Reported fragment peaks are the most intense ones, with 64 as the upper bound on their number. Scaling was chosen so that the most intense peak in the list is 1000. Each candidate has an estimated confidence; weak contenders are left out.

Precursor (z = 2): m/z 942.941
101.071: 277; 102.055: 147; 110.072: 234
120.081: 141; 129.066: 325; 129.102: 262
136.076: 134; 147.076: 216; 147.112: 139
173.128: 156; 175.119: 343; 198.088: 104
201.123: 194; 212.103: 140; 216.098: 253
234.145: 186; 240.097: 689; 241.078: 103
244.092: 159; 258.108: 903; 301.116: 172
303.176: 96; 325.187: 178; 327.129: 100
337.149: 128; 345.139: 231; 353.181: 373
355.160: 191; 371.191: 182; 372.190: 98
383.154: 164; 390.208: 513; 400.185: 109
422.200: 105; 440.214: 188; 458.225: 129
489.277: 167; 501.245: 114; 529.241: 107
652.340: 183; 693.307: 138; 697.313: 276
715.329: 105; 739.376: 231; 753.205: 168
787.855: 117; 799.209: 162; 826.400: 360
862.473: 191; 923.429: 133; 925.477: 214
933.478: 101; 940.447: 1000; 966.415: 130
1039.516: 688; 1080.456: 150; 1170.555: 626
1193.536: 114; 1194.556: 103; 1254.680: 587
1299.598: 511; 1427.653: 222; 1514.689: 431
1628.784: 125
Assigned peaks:
m/z 175.119: y1
m/z 303.176: y2
m/z 390.208: y3
m/z 489.277: y4
m/z 652.340: y5
m/z 739.376: y6
m/z 826.400: y7
m/z 940.447: y8
m/z 1039.516: y9
m/z 1170.555: y10
m/z 1299.598: y11
m/z 1427.653: y12
m/z 1514.689: y13
m/z 258.108: b2
m/z 371.191: b3
m/z 458.225: b4
m/z 715.329: b6
m/z 923.429: y8-17
m/z 240.097: b2-18
m/z 241.078: b2-17
m/z 353.181: b3-18
m/z 440.214: b4-18
m/z 697.313: b6-18
m/z 102.055: a1
m/z 173.128: int(LS-28)
m/z 198.088: int(SQ-18)
m/z 201.123: int(LS)
m/z 216.098: int(SQ)
m/z 327.129: int(SQE-18)
m/z 345.139: int(SQE)
m/z 101.071: Imm-Q
m/z 136.076: Imm-Y
Proposed peptide: EQLSQEMVNSSYVSQR
Match confidence: near certain
Not ruled out: -
Mods: none; Elemental formula: C77H125N23O30S; Calculated mass: 1883.8683 Da; Matched intensity: 65%; Backbone bonds with an ion: 14 of 15; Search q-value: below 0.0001; Residues the ladder does not order: E1-Q2

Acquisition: The sample comes from Drosophila melanogaster. Proteolytic enzyme: trypsin. Note that the data were acquired on Q Exactive with HCD fragmentation.